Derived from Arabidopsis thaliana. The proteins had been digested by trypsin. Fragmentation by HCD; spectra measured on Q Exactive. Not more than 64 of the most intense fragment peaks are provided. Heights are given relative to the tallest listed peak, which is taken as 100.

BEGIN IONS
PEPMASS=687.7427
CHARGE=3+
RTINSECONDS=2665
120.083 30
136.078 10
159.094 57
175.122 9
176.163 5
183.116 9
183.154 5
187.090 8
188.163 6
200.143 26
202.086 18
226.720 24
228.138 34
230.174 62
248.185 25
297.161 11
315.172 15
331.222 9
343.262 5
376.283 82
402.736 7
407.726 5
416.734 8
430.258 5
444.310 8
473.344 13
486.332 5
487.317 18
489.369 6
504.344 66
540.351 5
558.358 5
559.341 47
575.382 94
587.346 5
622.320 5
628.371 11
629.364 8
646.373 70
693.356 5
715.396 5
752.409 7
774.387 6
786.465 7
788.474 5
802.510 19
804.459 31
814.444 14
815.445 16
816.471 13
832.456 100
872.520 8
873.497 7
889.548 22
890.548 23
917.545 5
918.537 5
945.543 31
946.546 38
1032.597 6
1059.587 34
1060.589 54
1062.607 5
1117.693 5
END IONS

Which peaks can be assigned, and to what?
immonium W (159.094), int(IN-CO) (200.143), int(SN) (202.086), int(IN) (228.138), cleaved tag (230.174), int(NIS-H2O) (297.161), int(NIS) (315.172), b1 (331.222), y1 (376.283), b2 (444.310), y2-H2O (486.332), y2-NH3 (487.317), y2 (504.344), y3-NH3 (558.358), b3 (559.341), y3 (575.382), b4 (646.373), y5 (802.510), a5 (804.459), b5-H2O (814.444), b5 (832.456), y6-NH3 (872.520), y6 (889.548), y6 13C (890.548), a6 (917.545), a6 13C (918.537), b6 (945.543), b7 (1059.587)

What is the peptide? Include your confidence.
(+229.16)-TLDSWINISNLAQK(+229.16) - high